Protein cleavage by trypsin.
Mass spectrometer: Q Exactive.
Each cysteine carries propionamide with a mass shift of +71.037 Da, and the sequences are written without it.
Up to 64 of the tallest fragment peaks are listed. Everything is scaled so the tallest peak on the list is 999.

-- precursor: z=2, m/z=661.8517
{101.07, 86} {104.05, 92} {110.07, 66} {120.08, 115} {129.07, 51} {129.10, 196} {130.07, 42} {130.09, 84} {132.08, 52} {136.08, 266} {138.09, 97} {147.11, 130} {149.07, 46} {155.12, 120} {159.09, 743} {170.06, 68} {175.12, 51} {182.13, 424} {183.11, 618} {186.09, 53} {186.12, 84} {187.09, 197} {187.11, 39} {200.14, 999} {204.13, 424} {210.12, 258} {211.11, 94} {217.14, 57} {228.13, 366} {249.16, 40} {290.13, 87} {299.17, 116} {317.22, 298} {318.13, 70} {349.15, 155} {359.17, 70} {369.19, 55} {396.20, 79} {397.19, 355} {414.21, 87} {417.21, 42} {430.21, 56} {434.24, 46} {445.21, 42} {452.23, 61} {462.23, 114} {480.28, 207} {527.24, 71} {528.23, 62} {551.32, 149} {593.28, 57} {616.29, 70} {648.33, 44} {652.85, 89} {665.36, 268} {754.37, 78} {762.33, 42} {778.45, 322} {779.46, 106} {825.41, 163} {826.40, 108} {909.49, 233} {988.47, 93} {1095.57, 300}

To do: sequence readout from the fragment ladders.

The precursor at m/z 661.8517, charge 2+, has a neutral mass of 1321.689 Da.

y ladder, read from the C-terminal end, beginning with water plus a proton (19.018):
y1 147.11: +128.09 = K
y2 204.13: +57.02 = G
y3 317.22: +113.09 = L/I
y4 480.28: +163.06 = Y
y5 551.32: +71.04 = A
y6 665.36: +114.04 = N
y7 778.45: +113.09 = L/I
y8 909.49: +131.04 = M
y9 1095.57: +186.08 = W
Gap from the last y ion to MH+: 227.13 = a gap, perhaps A + R, or L/I + N, or Q + V

The b series goes from the N-terminus, and its starting value is a proton (1.007):
b2 228.13: +227.12 = a gap, perhaps A + R, or L/I + N, or Q + V
b3 414.21: +186.08 = W

The steps fix [gap 227.12]WMLNAYLGK, where a mass stands for residues that they leave open. Leu and Ile weigh the same, so both are written L.

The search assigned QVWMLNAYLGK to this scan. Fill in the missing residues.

QV weighs 227.127, for the gap of 227.12.
Its calculated mass is 1321.685 Da, and the precursor gives 1321.689.

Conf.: very strong
Ions assigned:
  200.14 a2
  159.09 immonium W
  204.13 y2
  228.13 b2
  397.19 b3-NH3
  778.45 y7
  1095.57 y9
  317.22 y3
  665.36 y6
  136.08 immonium Y
  210.12 b2-H2O
  909.49 y8
  480.28 y4
  129.10 y1-H2O
  825.41 b7-H2O
  349.15 int NAY
  551.32 y5
  147.11 y1
  299.17 int LNA
  462.23 int LNAY
  211.11 b2-NH3
  988.47 b8-H2O
  104.05 immonium M
  652.85 precursor-H2O++
  414.21 b3
  290.13 int WM-CO
  101.07 a1
  130.09 y1-NH3
  186.12 y2-H2O
  396.20 b3-H2O
  754.37 b6-H2O
  527.24 b4-H2O
  318.13 int WM
  359.17 int MLN
  528.23 b4-NH3
  430.21 int MLNA
  186.09 int NA
  648.33 y6-NH3
  187.11 y2-NH3